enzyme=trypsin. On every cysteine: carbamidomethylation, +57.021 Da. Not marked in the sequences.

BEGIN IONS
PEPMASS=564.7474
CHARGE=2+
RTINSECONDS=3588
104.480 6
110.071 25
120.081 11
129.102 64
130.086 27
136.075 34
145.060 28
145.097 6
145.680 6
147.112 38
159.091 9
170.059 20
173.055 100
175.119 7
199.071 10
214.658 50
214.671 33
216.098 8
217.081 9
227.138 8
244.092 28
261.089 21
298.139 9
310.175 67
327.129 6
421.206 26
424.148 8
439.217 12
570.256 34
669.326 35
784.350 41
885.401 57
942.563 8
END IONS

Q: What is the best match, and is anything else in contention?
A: DGATDVMEYK
Estimated confidence: confident

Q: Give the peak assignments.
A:
- 129.102: y1-H2O
- 130.086: y1-NH3
- 136.075: imm Y
- 145.060: a2
- 147.112: y1
- 173.055: b2
- 199.071: internal TD-H2O
- 216.098: a3
- 217.081: internal TD
- 244.092: b3
- 261.089: internal ME
- 310.175: y2
- 327.129: b4-H2O
- 421.206: y3-H2O
- 439.217: y3
- 570.256: y4
- 669.326: y5
- 784.350: y6
- 885.401: y7

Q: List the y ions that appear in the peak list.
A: y1, y2, y3, y4, y5, y6 and y7.

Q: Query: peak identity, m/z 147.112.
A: For m/z 147.112, the assignment is y1: the last residue (K), charge 1+.

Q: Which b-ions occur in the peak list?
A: b2 and b3.

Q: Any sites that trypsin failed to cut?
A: There are none.